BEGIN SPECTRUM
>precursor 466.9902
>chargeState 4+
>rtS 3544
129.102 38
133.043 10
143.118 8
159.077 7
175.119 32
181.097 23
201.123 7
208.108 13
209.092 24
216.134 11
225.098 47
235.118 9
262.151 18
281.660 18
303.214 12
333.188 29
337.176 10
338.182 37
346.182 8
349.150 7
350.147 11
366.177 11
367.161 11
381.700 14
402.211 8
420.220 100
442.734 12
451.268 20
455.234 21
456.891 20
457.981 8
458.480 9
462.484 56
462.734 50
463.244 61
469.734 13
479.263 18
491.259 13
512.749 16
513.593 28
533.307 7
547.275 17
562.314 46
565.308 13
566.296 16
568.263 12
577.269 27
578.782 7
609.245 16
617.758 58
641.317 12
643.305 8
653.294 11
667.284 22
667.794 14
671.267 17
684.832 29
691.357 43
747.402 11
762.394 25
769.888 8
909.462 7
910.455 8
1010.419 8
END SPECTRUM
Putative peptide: QPTGLSKEDFAEVC(+57.02)KR
Match confidence: fairly high
Lower-ranked matches: n/a
Error: +9.0 ppm
Matched intensity: 56%
Neutral mass: 1863.932 Da
Interpreted peaks:
133.043 → imm(C(cam))
159.077 → int. TG
175.119 → y1
201.123 → int. LS
208.108 → b2-H2O
209.092 → b2-NH3
216.134 → int. SK
281.660 → y4++
303.214 → y2
337.176 → y5-H2O++
346.182 → y5++
366.177 → b4-H2O
367.161 → b4-NH3
381.700 → y6++
455.234 → y7++
456.891 → y11+++
462.484 → prec-H2O++++
462.734 → prec-NH3++++
463.244 → y3
469.734 → b9-H2O++
479.263 → b5-H2O
512.749 → y8++
513.593 → y13+++
547.275 → y14+++
562.314 → y4
566.296 → b6-H2O
568.263 → y9-H2O++
577.269 → y9++
578.782 → b11-H2O++
641.317 → y10++
643.305 → b12-H2O++
684.832 → y11++
691.357 → y5
762.394 → y6
769.888 → y13++
909.462 → y7

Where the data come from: Organism: Homo sapiens. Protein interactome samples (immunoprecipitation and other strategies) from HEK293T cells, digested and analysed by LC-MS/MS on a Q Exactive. Sample details: strain: HEK293T; material: cells. Cleavage enzyme: trypsin. Peptide fragmentation: HCD.